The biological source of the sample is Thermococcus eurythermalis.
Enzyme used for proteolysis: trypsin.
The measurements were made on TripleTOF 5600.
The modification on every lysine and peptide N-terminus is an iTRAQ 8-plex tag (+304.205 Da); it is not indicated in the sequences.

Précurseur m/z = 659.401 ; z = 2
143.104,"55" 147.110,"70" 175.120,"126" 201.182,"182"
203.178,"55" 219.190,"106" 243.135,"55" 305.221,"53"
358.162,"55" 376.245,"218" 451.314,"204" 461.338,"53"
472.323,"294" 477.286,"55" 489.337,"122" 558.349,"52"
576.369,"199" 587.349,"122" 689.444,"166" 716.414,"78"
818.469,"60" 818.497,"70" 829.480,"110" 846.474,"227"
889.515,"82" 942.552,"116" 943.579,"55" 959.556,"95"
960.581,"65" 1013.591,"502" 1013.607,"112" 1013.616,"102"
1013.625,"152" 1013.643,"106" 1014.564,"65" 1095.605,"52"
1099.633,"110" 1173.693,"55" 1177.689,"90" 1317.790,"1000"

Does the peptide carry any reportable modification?
No, there is none to report.

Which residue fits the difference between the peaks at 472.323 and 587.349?
The difference is 115.026, which corresponds to aspartate (D), residue mass 115.027.

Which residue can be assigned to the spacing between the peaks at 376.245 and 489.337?
It works out to 113.092, which fits leucine or isoleucine (L/I) (residue mass 113.084).

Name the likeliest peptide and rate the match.
ALIEDLLAR (confidence 99%)

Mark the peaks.
175.120 (y1), 472.323 (y4), 587.349 (y5), 829.480 (y7), 942.552 (y8), 376.245 (b1), 489.337 (b2), 846.474 (b5), 959.556 (b6), 461.338 (a2), 358.162 (int IED)

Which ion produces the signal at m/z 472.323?
The peak at m/z 472.323 is the ion y4, which here means the last 4 residues (LLAR), charge 1+.

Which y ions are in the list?
y1, y4, y5, y7 and y8.

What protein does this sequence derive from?
ASCH domain-containing protein (TEU_04785, A0A097QTB1), residues 161 to 169.

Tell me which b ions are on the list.
b1, b2, b5 and b6.